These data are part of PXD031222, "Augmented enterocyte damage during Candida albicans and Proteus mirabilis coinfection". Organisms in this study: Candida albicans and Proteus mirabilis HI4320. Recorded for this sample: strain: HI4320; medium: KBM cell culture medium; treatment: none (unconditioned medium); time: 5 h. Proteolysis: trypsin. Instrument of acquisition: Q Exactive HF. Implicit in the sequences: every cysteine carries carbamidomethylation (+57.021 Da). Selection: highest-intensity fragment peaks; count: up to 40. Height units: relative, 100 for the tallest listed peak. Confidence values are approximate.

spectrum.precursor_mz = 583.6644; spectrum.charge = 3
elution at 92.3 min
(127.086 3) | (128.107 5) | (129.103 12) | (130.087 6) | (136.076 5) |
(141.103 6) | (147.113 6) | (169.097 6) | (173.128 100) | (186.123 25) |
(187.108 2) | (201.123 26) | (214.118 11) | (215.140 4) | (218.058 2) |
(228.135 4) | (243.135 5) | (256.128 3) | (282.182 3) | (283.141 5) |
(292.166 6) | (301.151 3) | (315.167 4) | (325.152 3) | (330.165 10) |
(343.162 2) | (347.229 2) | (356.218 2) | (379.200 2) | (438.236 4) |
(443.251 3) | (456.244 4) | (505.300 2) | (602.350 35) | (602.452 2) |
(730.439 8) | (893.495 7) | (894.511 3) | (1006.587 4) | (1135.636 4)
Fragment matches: y1-H2O at 129.103, y1-NH3 at 130.087, imm. Y at 136.076, y1 at 147.113, int VS-H2O at 169.097, a2 at 173.128, int NV-CO at 186.123, int VS at 187.108, b2 at 201.123, int NV at 214.118, int LE-CO at 215.140, int LN at 228.135, int LE at 243.135, int PGT at 256.128, int NVS-H2O at 283.141, int YK at 292.166, int NVS at 301.151, b3 at 315.167, int SLE at 330.165, int PGTS at 343.162, y3 at 347.229, int LEL at 356.218, int SLEL at 443.251, int PGTSI at 456.244, y5 at 505.300, y6 at 602.350, y7 at 730.439, y8 at 893.495, y9 at 1006.587, y10 at 1135.636
Possible peptides:
1) SLNVSLELYKPGTSIK - confident, 99%
Modifications: none
Molecular formula: C79H133N19O25
Precursor error: -0.4 ppm
Share of listed intensity explained: 90%
Bonds covered: 10 of 15
Protein: Xaa-Pro aminopeptidase (pepP, B4F0P2)
Residues: 294-309
Protein's organism: Proteus mirabilis
Residues the ladder does not order: S1-L2, V4-L6, G12-T13, S14-I15